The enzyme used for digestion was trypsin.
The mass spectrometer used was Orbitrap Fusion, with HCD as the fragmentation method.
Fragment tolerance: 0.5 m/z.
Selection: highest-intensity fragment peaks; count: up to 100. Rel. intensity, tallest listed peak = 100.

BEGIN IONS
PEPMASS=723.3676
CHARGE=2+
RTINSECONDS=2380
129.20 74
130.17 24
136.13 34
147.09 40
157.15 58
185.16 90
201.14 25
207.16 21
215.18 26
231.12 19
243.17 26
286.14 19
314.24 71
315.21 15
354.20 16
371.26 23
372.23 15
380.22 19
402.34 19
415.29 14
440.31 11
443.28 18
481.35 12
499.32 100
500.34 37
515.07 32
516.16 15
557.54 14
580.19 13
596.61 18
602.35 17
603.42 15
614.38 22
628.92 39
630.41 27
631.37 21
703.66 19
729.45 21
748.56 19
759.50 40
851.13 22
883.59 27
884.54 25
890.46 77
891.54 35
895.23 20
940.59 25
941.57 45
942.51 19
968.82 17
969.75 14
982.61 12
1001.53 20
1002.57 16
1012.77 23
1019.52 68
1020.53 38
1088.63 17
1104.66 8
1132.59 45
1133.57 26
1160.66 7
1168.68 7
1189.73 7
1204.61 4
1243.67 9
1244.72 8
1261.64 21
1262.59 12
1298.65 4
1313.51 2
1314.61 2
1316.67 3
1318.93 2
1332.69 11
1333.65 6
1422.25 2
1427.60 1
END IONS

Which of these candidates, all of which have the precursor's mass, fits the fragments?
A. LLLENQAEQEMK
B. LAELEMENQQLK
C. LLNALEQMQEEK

LAELEMENQQLK, labeled B. Counting the matched b and y ions gives 3 for A, 13 for B and 2 for C.

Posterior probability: 99%
Annotated peaks: 129.20 [y1-H2O] | 147.09 [y1] | 157.15 [a2] | 185.16 [b2] | 243.17 [y2-NH3] | 286.14 [a3] | 314.24 [b3] | 371.26 [y3-NH3 or y6-H2O 2+] | 380.22 [y6 2+] | 499.32 [y4-NH3] | 500.34 [y4-NH3 13C] | 630.41 [y5] | 759.50 [y6] | 890.46 [y7] | 891.54 [y7 13C] | 1001.53 [y8-H2O] | 1002.57 [y8-H2O 13C] | 1019.52 [y8] | 1020.53 [y8 13C] | 1132.59 [y9] | 1133.57 [y9 13C] | 1168.68 [b10-H2O] | 1243.67 [y10-H2O] | 1244.72 [y10-H2O 13C] | 1261.64 [y10] | 1262.59 [y10 13C] | 1314.61 [y11-H2O] | 1332.69 [y11] | 1333.65 [y11 13C]